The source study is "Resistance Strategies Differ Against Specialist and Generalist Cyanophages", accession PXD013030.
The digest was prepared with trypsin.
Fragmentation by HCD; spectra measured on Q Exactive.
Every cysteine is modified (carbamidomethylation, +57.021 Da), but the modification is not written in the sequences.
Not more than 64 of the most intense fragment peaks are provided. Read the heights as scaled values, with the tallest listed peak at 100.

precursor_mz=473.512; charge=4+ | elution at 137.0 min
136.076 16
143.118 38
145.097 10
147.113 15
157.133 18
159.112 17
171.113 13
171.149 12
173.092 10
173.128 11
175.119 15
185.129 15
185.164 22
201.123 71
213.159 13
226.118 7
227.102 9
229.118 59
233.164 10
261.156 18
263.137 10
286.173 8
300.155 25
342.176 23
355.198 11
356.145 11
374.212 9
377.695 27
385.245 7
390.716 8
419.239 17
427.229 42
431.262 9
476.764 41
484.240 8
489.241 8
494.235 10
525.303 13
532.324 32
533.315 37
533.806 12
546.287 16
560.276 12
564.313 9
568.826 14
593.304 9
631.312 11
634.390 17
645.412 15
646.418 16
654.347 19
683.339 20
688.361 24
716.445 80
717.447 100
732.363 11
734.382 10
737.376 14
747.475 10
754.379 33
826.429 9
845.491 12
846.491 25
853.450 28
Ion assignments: {"143.118": "a2", "147.113": "y1", "171.113": "b2", "261.156": "y2", "342.176": "y6^2", "355.198": "int(KPE)", "356.145": "int(PEE)", "377.695": "y7^2", "385.245": "int(TALV)", "427.229": "y8^2", "431.262": "y4", "476.764": "y9^2", "484.240": "int(KPEE)", "525.303": "b5", "546.287": "y5", "568.826": "y11^2", "654.347": "b6", "683.339": "y6", "737.376": "b7-18", "754.379": "y7", "826.429": "b8", "853.450": "y8"}
Putative peptide: GLKPEETALVVAHDAVNK (0.99)
Elemental formula: C83H139N23O27 | Monoisotopic mass: 1890.0211 Da | Intensity explained: 33% | Backbone bonds with an ion: 13 of 17 | Residues the ladder does not order: G1-L2, K3-E5, A15-V16